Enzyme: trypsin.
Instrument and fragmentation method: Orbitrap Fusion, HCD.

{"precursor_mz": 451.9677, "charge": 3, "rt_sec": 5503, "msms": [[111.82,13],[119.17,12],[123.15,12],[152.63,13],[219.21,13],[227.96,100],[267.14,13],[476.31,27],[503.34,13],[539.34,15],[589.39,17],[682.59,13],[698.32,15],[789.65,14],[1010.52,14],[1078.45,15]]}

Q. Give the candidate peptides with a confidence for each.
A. (tmt)-VFLILYK(tmt) (confidence 95%)

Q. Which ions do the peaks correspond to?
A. 476.31 b2, 539.34 y2, 589.39 b3

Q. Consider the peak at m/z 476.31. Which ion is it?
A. Identity of m/z 476.31: b2 - the first 2 residues (VF), charge 1+.

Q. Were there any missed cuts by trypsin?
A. None present.